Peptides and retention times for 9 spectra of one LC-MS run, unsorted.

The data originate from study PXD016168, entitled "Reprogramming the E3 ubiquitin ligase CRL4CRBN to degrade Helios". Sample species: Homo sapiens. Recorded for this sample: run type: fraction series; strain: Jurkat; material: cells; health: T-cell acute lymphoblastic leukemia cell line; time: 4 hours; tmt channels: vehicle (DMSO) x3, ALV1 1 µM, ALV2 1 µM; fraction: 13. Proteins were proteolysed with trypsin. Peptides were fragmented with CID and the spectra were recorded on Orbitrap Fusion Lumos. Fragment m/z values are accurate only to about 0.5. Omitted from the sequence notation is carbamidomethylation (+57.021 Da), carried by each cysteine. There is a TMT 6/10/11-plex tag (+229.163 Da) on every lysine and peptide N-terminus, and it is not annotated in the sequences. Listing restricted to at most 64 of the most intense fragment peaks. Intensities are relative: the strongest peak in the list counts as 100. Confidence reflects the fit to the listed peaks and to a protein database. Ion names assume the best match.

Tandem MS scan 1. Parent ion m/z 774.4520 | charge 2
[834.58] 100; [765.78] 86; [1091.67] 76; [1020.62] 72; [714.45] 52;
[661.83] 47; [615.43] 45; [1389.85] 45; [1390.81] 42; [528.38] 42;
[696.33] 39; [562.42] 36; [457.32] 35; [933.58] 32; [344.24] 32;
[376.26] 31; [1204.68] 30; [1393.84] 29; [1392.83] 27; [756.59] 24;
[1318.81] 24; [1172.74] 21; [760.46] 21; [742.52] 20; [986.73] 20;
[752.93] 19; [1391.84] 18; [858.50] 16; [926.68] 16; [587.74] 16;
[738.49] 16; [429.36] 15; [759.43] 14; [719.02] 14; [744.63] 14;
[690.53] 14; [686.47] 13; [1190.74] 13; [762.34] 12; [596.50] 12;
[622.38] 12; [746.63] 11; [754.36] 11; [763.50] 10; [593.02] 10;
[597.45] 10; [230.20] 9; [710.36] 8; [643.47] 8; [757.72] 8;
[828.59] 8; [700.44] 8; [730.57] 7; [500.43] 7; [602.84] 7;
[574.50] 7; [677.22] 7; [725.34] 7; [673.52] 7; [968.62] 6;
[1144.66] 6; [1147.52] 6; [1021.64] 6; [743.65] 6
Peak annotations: 344.24 -> b1, 376.26 -> y1, 429.36 -> a2, 457.32 -> b2, 500.43 -> a3, 528.38 -> b3, 562.42 -> y2, 602.84 -> y9^2, 615.43 -> b4, 673.52 -> y3-NH3, 686.47 -> a5, 690.53 -> y3, 714.45 -> b5, 759.43 -> y4-H2O, 760.46 -> y4-NH3, 765.78 -> precursor-H2O^2, 834.58 -> y5, 858.50 -> b7, 933.58 -> y6, 968.62 -> b8-H2O, 986.73 -> b8, 1020.62 -> y7, 1021.64 -> y7 isotope, 1091.67 -> y8, 1144.66 -> a9, 1172.74 -> b9, 1204.68 -> y9
Best candidate: NLASVGSQWK (very high, 99%)
Elution time: 106.4 minutes

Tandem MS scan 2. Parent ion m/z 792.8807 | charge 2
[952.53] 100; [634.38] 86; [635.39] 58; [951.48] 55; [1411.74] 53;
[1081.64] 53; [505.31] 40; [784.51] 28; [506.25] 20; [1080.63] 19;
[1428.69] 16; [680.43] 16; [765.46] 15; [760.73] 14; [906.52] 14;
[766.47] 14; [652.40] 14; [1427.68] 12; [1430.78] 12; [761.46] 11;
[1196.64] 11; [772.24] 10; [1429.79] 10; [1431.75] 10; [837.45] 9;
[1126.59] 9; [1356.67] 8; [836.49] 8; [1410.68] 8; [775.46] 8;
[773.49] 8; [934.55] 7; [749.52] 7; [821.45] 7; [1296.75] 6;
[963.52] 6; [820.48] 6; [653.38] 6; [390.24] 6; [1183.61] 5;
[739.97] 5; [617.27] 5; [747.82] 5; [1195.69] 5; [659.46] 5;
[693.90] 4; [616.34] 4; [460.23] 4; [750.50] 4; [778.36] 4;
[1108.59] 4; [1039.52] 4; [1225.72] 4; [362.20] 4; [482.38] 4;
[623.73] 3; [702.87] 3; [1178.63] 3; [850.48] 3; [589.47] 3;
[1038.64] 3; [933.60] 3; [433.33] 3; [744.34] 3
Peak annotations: 362.20 -> a1, 390.24 -> b1, 460.23 -> y4, 505.31 -> b2, 616.34 -> y6-H2O, 617.27 -> y6-NH3, 634.38 -> y6, 652.40 -> b3, 653.38 -> b3 isotope, 749.52 -> y7, 750.50 -> y7 isotope, 765.46 -> b4, 820.48 -> y8, 836.49 -> b5, 951.48 -> b6, 1038.64 -> b7, 1080.63 -> y10, 1108.59 -> b8-NH3, 1178.63 -> y11-NH3, 1195.69 -> y11, 1410.68 -> b11
Best candidate: CDFLADSSGLDR (very high, 99%)
Elution time: 90.2 minutes

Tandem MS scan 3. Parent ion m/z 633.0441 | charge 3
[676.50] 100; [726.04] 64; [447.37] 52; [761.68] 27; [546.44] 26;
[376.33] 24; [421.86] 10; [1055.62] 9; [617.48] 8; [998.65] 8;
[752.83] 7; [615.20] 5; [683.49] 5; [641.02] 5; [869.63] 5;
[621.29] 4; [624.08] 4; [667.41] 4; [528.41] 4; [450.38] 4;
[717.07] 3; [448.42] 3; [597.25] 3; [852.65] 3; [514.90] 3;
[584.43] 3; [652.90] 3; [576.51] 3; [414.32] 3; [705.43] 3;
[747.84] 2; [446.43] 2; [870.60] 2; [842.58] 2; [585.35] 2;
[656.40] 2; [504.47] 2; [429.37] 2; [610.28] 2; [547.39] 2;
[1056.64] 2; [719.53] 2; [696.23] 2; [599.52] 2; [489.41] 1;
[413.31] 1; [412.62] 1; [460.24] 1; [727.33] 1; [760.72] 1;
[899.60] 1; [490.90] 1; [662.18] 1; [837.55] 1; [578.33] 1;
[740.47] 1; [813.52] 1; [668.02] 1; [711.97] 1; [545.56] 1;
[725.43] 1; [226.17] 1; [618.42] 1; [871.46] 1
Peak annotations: 376.33 -> y1, 421.86 -> y6^2, 447.37 -> y2, 448.42 -> y2 isotope, 450.38 -> y7^2, 514.90 -> y8^2, 546.44 -> y3, 547.39 -> y3 isotope, 584.43 -> b3, 617.48 -> y4, 618.42 -> y4 isotope, 641.02 -> b10^2, 667.41 -> b11-H2O^2, 676.50 -> b11^2, 683.49 -> b4, 717.07 -> b12-H2O^2, 726.04 -> b12^2, 761.68 -> b13^2, 852.65 -> b6-NH3, 869.63 -> b6, 870.60 -> b6 isotope, 899.60 -> y7, 998.65 -> b7, 1055.62 -> b8, 1056.64 -> b8 isotope
Best candidate: LLQVGEEGPQAVAK (very high, 99%)
Elution time: 130.0 minutes

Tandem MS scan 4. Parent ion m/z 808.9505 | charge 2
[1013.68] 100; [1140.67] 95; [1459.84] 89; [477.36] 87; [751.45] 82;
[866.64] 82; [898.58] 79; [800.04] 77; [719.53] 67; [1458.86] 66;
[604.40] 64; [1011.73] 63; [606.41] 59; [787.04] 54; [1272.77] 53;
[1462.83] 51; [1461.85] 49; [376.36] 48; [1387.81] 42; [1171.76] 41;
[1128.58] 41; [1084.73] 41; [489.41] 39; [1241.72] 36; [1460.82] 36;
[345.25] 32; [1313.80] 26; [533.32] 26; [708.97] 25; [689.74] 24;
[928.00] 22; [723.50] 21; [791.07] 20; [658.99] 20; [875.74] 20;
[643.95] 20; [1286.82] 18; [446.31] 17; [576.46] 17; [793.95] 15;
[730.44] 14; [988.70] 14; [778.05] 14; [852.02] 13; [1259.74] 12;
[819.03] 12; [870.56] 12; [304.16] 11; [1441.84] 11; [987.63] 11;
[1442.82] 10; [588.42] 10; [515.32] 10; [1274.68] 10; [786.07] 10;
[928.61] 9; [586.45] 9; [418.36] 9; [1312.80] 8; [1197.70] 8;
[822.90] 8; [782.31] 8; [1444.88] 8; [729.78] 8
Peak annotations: 345.25 -> b1, 376.36 -> y1, 418.36 -> a2, 446.31 -> b2, 477.36 -> y2, 515.32 -> b3-H2O, 533.32 -> b3, 576.46 -> a4, 586.45 -> b4-H2O or y8^2, 588.42 -> y3-H2O, 604.40 -> b4, 606.41 -> y3, 719.53 -> y4, 723.50 -> a5, 751.45 -> b5, 800.04 -> precursor-H2O^2, 866.64 -> y5, 870.56 -> a6, 898.58 -> b6, 1011.73 -> b7, 1013.68 -> y6, 1084.73 -> y7, 1140.67 -> b8, 1171.76 -> y8, 1241.72 -> b9, 1272.77 -> y9
Best candidate: DTSAFFLETK (very high, 99%)
Elution time: 143.1 minutes

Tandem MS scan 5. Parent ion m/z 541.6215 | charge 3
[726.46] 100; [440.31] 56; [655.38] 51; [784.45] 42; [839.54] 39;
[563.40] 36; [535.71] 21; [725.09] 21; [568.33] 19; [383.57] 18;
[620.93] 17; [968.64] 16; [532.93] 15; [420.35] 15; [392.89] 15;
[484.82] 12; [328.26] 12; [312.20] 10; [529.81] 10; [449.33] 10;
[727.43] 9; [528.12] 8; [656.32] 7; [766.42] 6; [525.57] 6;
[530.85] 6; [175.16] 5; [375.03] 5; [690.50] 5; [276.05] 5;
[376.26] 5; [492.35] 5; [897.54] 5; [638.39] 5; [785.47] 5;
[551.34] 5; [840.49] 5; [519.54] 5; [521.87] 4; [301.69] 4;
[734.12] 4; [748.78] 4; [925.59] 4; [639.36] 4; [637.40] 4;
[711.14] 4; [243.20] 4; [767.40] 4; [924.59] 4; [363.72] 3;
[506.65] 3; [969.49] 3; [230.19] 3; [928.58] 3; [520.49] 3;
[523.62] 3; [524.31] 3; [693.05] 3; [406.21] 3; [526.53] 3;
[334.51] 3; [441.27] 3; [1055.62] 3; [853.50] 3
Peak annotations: 175.16 -> y1, 312.20 -> y2, 328.26 -> y6^2, 392.89 -> y7^2, 420.35 -> b5^2, 440.31 -> y4, 441.27 -> y4 isotope, 449.33 -> y8^2, 484.82 -> b6^2, 492.35 -> b2, 528.12 -> b7^2, 535.71 -> precursor-H2O^3, 551.34 -> y5-NH3, 563.40 -> b3, 568.33 -> y5, 620.93 -> b9^2, 637.40 -> y6-H2O, 638.39 -> y6-NH3, 655.38 -> y6, 725.09 -> b11^2, 726.46 -> b4, 727.43 -> b4 isotope, 766.42 -> y7-H2O, 784.45 -> y7, 785.47 -> y7 isotope, 839.54 -> b5, 840.49 -> b5 isotope, 897.54 -> y8, 968.64 -> b6, 969.49 -> b6 isotope, 1055.62 -> b7
Best candidate: YVAYIESQGAHR (very high, 99%)
Elution time: 59.2 minutes

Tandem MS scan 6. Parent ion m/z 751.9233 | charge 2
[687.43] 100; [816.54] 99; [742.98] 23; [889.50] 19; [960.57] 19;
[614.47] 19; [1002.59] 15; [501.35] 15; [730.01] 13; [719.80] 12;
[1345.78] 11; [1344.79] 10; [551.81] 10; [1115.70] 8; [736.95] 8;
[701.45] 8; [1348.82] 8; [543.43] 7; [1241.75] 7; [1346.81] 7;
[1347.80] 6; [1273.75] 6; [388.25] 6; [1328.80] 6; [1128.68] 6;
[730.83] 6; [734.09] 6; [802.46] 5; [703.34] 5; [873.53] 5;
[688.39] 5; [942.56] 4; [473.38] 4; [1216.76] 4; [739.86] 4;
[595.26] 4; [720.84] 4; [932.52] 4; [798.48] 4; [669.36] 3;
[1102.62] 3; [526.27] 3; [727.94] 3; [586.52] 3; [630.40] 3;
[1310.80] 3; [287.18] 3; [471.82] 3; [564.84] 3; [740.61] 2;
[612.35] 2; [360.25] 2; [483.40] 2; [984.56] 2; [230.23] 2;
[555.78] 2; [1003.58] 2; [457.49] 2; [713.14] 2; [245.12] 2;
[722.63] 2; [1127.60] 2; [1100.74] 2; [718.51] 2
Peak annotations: 287.18 -> b1, 360.25 -> a2, 388.25 -> b2, 473.38 -> a3, 483.40 -> b3-H2O, 501.35 -> b3, 526.27 -> y5-NH3, 543.43 -> y5, 586.52 -> a4, 612.35 -> y6-H2O, 614.47 -> b4, 630.40 -> y6, 669.36 -> y7-H2O, 687.43 -> y7, 688.39 -> y7 isotope, 701.45 -> b5, 742.98 -> precursor-H2O^2, 798.48 -> b6-H2O, 802.46 -> y8, 816.54 -> b6, 873.53 -> b7, 889.50 -> y9, 942.56 -> b8-H2O, 960.57 -> b8, 984.56 -> y10-H2O, 1002.59 -> y10, 1003.58 -> y10 isotope, 1115.70 -> y11, 1128.68 -> b10, 1216.76 -> y12, 1241.75 -> b11, 1310.80 -> b12-H2O, 1328.80 -> b12
Best candidate: GTLLSDGSPALSR (very high, 99%)
Elution time: 75.9 minutes

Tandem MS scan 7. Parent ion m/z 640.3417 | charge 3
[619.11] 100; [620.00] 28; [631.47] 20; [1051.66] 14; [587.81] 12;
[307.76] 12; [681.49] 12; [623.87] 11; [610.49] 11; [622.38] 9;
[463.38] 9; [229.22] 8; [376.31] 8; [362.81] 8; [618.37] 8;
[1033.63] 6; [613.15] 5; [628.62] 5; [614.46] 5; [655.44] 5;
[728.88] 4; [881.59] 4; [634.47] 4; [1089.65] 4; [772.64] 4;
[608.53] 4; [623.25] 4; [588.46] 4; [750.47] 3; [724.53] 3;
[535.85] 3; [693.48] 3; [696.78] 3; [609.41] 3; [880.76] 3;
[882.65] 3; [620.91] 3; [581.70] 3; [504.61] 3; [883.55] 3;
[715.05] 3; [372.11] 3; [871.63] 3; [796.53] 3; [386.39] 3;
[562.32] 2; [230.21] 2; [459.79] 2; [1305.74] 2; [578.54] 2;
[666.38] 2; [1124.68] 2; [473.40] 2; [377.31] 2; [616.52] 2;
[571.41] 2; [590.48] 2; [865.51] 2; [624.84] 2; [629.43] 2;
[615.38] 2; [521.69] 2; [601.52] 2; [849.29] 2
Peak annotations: 307.76 -> b3^2, 376.31 -> y1, 377.31 -> y1 isotope, 386.39 -> b1, 463.38 -> y2, 562.32 -> b7^2, 610.49 -> y3, 614.46 -> b3, 615.38 -> b3 isotope, 655.44 -> b9^2, 681.49 -> y4, 724.53 -> b4-H2O, 728.88 -> b10^2, 772.64 -> b11^2, 796.53 -> y5, 865.51 -> y6-H2O, 871.63 -> b5-H2O, 1305.74 -> y9
Best candidate: RLDQM[Oxidation]FSDAFSK (very high, 99%)
Elution time: 103.6 minutes

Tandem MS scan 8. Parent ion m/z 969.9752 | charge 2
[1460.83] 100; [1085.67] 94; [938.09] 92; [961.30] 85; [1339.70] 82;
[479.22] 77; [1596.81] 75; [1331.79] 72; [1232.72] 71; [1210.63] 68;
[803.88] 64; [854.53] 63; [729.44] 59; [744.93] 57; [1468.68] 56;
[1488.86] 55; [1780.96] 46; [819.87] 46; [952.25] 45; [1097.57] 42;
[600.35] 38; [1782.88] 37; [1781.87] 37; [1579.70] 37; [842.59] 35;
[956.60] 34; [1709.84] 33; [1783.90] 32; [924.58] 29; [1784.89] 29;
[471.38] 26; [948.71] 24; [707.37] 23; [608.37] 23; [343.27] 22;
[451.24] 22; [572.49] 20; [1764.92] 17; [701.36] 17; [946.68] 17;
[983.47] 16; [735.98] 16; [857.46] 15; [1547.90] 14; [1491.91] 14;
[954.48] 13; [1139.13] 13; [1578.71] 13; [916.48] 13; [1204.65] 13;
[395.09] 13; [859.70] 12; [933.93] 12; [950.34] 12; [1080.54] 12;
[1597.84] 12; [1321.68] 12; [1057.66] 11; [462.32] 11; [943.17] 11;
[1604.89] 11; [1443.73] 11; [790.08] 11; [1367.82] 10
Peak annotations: 343.27 -> b1, 462.32 -> y4-NH3, 471.38 -> b2, 479.22 -> y4, 572.49 -> a3, 600.35 -> b3, 608.37 -> y5, 707.37 -> y6, 729.44 -> b4, 790.08 -> y13-H2O^2, 842.59 -> b5, 854.53 -> y7, 956.60 -> b6, 961.30 -> precursor-H2O^2, 983.47 -> y8, 1057.66 -> a7, 1080.54 -> y9-NH3, 1085.67 -> b7, 1097.57 -> y9, 1210.63 -> y10, 1232.72 -> b8, 1321.68 -> y11-H2O, 1331.79 -> b9, 1339.70 -> y11, 1443.73 -> b10-NH3, 1460.83 -> b10, 1468.68 -> y12, 1547.90 -> b11, 1578.71 -> y13-H2O, 1596.81 -> y13, 1597.84 -> y13 isotope, 1604.89 -> b12, 1764.92 -> b13
Best candidate: LQEELNEFVESGCR (very high, 99%)
Elution time: 161.1 minutes

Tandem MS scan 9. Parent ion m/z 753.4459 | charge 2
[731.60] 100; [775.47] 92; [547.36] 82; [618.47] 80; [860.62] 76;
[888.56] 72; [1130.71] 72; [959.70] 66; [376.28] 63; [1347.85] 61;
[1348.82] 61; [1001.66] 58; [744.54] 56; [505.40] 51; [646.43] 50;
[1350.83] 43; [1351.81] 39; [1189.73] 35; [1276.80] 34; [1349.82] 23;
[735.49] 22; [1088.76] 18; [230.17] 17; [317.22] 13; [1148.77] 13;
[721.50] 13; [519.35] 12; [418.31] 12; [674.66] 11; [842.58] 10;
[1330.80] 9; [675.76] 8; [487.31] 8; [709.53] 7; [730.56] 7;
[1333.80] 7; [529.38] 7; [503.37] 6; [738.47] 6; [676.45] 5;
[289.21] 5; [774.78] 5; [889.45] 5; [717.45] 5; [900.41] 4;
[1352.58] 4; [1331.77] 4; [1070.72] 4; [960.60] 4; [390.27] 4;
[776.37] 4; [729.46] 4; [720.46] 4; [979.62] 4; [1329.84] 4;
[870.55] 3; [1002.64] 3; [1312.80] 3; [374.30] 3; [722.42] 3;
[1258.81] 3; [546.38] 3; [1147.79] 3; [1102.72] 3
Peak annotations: 289.21 -> a1, 317.22 -> b1, 376.28 -> y1, 390.27 -> a2, 418.31 -> b2, 487.31 -> y2-H2O, 505.40 -> y2, 519.35 -> a3, 529.38 -> b3-H2O, 547.36 -> b3, 618.47 -> y3, 646.43 -> b4, 731.60 -> y4, 744.54 -> precursor-H2O^2, 775.47 -> b5, 776.37 -> b5 isotope, 842.58 -> y5-H2O, 860.62 -> y5, 870.55 -> b6-H2O, 888.56 -> b6, 889.45 -> b6 isotope, 959.70 -> y6, 960.60 -> y6 isotope, 1001.66 -> b7, 1002.64 -> b7 isotope, 1070.72 -> y7-H2O, 1088.76 -> y7, 1102.72 -> a8, 1130.71 -> b8, 1189.73 -> y8
Best candidate: STEVEILEK (very high, 99%)
Elution time: 101.4 minutes